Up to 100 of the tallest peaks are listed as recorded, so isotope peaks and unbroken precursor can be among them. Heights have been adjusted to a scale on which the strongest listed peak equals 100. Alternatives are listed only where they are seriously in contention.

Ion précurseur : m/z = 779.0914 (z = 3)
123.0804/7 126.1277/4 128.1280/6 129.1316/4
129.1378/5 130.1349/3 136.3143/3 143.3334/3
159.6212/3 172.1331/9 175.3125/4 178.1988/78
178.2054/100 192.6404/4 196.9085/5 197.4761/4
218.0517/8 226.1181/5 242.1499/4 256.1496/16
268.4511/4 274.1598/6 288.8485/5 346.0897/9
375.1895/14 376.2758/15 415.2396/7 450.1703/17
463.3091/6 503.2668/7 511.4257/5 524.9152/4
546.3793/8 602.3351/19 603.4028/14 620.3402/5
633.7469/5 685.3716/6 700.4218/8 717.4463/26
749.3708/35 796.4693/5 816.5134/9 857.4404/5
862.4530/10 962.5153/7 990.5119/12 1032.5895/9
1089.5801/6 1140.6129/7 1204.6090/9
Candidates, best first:
#1 [TMT6plex]-EGSVM[Oxidation]LQVDVDTVNGGLK[TMT6plex] | 0.99
Mods: a TMT 6/10/11-plex tag on the N-terminus, oxidation on M5 and a TMT 6/10/11-plex tag on K18
Precursor mass error: +0.7 ppm
Matched intensity: 40%
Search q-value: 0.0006
Protein: Selenium-binding protein 2 (Selenbp2, Q63836)
Taxon: Mus musculus
Observed mass: 2334.252 Da
Peak assignments: 376.2758 [y_1], 546.3793 [y_3], 603.4028 [y_4], 717.4463 [y_5], 816.5134 [y_6], 1032.5895 [y_8], 503.2668 [b_3], 602.3351 [b_4], 749.3708 [b_5], 862.4530 [b_6], 990.5119 [b_7], 1089.5801 [b_8], 1204.6090 [b_9], 700.4218 [y_5-NH3], 685.3716 [b_5-CH4SO], 1140.6129 [b_9-CH4SO], 962.5153 [a_7], 126.1277 [tag reporter], 128.1280 [tag reporter], 129.1316 [tag reporter], 129.1378 [tag reporter], 130.1349 [tag reporter]

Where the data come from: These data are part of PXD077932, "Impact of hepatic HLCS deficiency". The sample was prepared from Mus musculus. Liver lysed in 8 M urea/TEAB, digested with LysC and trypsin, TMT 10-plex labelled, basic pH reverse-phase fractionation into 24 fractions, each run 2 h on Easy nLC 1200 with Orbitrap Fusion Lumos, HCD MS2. Experimental condition: run type: fraction series; material: liver; genotype: Hlcs floxed; time: 24 h fasted; tmt mix: eGFP-injected control and iCre-injected Hlcs liver knockout; fraction: 13. The peptides result from digestion with trypsin. How were the spectra acquired? On Orbitrap Fusion Lumos, using HCD.